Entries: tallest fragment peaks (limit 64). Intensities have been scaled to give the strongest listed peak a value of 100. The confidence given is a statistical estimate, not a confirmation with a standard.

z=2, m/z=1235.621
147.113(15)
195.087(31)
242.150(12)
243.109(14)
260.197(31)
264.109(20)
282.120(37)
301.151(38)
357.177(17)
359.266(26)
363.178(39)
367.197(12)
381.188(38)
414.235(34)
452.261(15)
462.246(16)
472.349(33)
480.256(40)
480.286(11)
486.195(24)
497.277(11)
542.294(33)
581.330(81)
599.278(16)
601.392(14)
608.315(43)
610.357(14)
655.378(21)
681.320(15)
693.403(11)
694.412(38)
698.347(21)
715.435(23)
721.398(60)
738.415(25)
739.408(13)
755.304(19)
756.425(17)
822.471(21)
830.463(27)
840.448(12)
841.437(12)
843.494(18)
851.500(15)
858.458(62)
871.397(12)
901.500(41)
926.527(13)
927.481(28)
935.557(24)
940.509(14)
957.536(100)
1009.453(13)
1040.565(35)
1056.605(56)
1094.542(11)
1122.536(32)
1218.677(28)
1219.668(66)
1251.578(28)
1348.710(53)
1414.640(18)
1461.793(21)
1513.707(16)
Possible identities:
1) GHSVVQLHC[Trioxidation]LEYVNQNELVLK	fairly confident
Modifications: trioxidation on C9
Matched intensity: 66%
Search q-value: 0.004
Precursor neutral mass: 2469.227 Da
Residues the ladder does not order: G1-H2
Peak assignments:
147.113,y1
195.087,b2
242.150,internal QL
243.109,internal NQ
260.197,y2
264.109,b3-H2O
282.120,b3
357.177,internal NEL
359.266,y3
363.178,b4-H2O
381.188,b4
414.235,internal SVVQ
452.261,a5
462.246,b5-H2O
472.349,y4
480.256,b5
486.195,internal NQNE
601.392,y5
608.315,b6
693.403,a7
715.435,y6
721.398,b7
830.463,a8
840.448,b8-H2O
841.437,b8-NH3
843.494,y7
858.458,b8
940.509,y8-NH3
957.536,y8
1009.453,b9
1056.605,y9
1094.542,a10
1122.536,b10
1219.668,y10
1251.578,b11
1348.710,y11
1414.640,b12
1461.793,y12
1513.707,b13

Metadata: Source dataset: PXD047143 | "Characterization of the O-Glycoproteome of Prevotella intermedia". Sample origin: Prevotella intermedia ATCC 25611 = DSM 20706. Recorded for this sample: strain: ATCC 25611. enzyme=trypsin. Note that the instrument was Orbitrap Fusion Lumos.